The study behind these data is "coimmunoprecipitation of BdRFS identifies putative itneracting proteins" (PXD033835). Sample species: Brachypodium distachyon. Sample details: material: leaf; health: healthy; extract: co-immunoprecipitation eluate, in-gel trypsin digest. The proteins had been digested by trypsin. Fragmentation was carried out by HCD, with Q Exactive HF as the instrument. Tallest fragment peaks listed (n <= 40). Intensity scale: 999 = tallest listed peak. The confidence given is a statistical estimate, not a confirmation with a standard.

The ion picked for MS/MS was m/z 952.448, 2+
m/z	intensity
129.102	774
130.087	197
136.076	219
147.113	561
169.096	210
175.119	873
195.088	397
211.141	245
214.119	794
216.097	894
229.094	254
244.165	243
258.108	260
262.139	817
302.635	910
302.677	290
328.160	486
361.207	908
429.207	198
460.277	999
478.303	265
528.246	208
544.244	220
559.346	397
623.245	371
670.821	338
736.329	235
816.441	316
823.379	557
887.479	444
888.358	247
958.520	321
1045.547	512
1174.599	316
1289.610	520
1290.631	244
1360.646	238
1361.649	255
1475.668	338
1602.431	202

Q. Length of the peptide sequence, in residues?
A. It contains 18 residues.

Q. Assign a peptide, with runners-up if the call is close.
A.
1) VNNTDADESAAEQVVVDK: near certain, 99%

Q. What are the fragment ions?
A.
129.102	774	y1-H2O
130.087	197	y1-NH3
136.076	219	unassigned
147.113	561	y1
169.096	210	unassigned
175.119	873	unassigned
195.088	397	unassigned
211.141	245	unassigned
214.119	794	b2
216.097	894	int(NT)
229.094	254	int(NN)
244.165	243	unassigned
258.108	260	int(EQ)
262.139	817	y2
302.635	910	unassigned
302.677	290	unassigned
328.160	486	b3
361.207	908	y3
429.207	198	b4
460.277	999	y4
478.303	265	unassigned
528.246	208	unassigned
544.244	220	b5
559.346	397	y5
623.245	371	unassigned
670.821	338	unassigned
736.329	235	unassigned
816.441	316	y7
823.379	557	unassigned
887.479	444	y8
888.358	247	unassigned
958.520	321	y9
1045.547	512	y10
1174.599	316	y11
1289.610	520	y12
1290.631	244	unassigned
1360.646	238	y13
1361.649	255	y13 isotope
1475.668	338	y14
1602.431	202	unassigned

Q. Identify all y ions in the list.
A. y1, y2, y3, y4, y5, y7, y8, y9, y10, y11, y12, y13 and y14.